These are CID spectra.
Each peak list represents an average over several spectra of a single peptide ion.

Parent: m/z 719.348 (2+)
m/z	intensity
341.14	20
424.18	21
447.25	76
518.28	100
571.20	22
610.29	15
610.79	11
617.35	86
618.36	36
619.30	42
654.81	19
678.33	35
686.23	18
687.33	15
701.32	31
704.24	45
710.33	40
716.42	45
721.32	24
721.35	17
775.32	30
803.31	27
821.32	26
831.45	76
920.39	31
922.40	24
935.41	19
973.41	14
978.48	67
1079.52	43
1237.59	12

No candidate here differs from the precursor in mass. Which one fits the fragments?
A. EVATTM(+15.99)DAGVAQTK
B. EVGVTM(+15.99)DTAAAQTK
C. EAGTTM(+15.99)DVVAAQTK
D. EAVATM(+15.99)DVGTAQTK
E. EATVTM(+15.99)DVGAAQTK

Answer C: EAGTTM(+15.99)DVVAAQTK. b and y ions matched to peaks: 2 for A, 4 for B, 12 for C, 4 for D and 6 for E.

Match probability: 99%
Fragment annotation: 518.28: y5, 617.35: y6, 831.45: y8, 447.25: y4, 978.48: y9, 716.42: y7, 704.24: b7-H2O, 1079.52: y10, 619.30: y12^2+, 710.33: parent-H2O^2+, 618.36: y6 iso1, 920.39: b9, 803.31: b8-H2O, 821.32: b8, 341.14: b4-H2O, 654.81: y13^2+, 687.33: parent-CH4SO^2+, 610.29: y12-H2O^2+, 973.41: b10-H2O, 1237.59: y12, 610.79: y12-NH3^2+